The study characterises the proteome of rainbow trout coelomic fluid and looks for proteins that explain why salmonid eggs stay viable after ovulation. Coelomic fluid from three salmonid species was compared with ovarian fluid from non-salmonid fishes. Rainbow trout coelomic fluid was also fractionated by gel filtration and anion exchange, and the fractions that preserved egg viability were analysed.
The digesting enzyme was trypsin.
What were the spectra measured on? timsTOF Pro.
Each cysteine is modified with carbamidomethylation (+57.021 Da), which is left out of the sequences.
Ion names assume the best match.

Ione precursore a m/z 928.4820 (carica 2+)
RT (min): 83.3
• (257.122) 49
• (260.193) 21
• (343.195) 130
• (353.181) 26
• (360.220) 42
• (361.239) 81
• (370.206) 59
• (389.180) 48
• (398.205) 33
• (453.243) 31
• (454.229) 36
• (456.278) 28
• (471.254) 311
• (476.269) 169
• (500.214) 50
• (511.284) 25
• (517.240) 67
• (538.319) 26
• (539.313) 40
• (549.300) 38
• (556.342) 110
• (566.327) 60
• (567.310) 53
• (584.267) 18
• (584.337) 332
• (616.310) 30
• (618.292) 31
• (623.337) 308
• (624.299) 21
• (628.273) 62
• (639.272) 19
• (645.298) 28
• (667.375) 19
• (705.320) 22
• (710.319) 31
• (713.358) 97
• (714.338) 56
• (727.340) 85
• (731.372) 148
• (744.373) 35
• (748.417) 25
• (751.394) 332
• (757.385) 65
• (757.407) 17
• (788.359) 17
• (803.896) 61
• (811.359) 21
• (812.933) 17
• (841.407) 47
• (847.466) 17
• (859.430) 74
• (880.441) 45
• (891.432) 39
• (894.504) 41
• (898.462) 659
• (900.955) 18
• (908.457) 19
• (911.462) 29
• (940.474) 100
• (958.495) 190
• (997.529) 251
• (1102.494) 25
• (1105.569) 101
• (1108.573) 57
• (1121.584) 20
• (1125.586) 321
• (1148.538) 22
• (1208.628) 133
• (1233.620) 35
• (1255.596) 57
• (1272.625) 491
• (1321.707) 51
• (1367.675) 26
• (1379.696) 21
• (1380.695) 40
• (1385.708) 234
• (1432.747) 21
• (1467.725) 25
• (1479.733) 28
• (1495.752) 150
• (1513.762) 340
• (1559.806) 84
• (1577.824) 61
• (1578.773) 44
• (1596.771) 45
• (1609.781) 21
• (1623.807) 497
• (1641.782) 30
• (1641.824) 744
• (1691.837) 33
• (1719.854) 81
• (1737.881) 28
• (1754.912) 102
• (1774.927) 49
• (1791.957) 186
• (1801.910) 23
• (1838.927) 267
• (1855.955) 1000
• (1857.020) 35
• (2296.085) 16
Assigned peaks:
260.193 → y2
361.239 → y3
476.269 → y4
623.337 → y5
751.394 → y6
898.462 → y7
997.529 → y8
1125.586 → y9
1272.625 → y10
1385.708 → y11
1513.762 → y12
757.385 → y12^2
1641.824 → y13
1754.912 → y14
343.195 → b3
471.254 → b4
584.337 → b5
731.372 → b6
859.430 → b7
958.495 → b8
1105.569 → b9
1233.620 → b10
1380.695 → b11
1596.771 → b13
1108.573 → y9-NH3
1208.628 → y10-CH4SO
1255.596 → y10-NH3
1321.707 → y11-CH4SO
1495.752 → y12-H2O
1577.824 → y13-CH4SO
1623.807 → y13-H2O
1737.881 → y14-NH3
453.243 → b4-H2O
454.229 → b4-NH3
566.327 → b5-H2O
567.310 → b5-NH3
667.375 → b6-CH4SO
713.358 → b6-H2O
714.338 → b6-NH3
894.504 → b8-CH4SO
1691.837 → b14-H2O
556.342 → a5
1855.955 → parent
257.122 → internal-QQ
370.206 → internal-LQQ
389.180 → internal-QIM[+15.9949]
517.240 → internal-QQIM[+15.9949]
Proposed peptides:
1. TLQQIM[+15.9949]QVFQFDTIK - confident
PTMs: oxidation on M6 | Calculated mass: 1854.9550 Da | Share of listed intensity explained: 79% | Bond coverage: 13 of 14 | Source protein: Antithrombin-III (serpinc1, A0A8D0D527) | Observed mass: 1854.949 Da